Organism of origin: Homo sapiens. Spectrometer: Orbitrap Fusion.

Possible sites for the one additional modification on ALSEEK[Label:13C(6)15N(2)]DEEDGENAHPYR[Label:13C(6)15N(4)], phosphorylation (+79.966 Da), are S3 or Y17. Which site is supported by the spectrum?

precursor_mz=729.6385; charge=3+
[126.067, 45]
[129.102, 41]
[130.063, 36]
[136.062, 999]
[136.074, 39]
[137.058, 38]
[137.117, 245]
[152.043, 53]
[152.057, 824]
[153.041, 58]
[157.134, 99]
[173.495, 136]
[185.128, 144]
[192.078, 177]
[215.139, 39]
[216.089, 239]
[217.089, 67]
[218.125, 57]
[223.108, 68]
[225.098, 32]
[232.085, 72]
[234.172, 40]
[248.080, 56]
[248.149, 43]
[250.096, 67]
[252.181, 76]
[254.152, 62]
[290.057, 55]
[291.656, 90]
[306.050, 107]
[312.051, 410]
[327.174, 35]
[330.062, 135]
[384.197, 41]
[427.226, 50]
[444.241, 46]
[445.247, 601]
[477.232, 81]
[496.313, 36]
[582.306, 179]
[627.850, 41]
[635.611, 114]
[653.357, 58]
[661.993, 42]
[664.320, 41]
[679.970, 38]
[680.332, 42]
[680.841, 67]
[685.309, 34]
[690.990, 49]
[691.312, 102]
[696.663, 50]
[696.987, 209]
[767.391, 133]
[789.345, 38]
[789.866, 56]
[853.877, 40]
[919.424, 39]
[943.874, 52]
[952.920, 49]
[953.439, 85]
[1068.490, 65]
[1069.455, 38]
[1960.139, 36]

The site of modification is S3; the peptide is ALS[Phospho]EEK[Label:13C(6)15N(2)]DEEDGENAHPYR[Label:13C(6)15N(4)]. Take y3 at 445.247, y4 at 582.306 and y6 at 767.391: this evidence fits S3 and not Y17.

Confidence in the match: almost certain
Assignments: immonium Y 136.07 | a2 157.13 | b2 185.13 | b3-H3PO4 254.15 | y4^2+ 291.66 | y5^2+ 327.17 | y6^2+ 384.20 | y3 445.25 | y8^2+ 477.23 | y4 582.31 | y5 653.36 | p-H3PO4^3+ 696.99 | y6 767.39 | y13^2+ 789.35 | y14^2+ 853.88 | b17-H3PO4^2+ 952.92 | y8 953.44 | y9 1068.49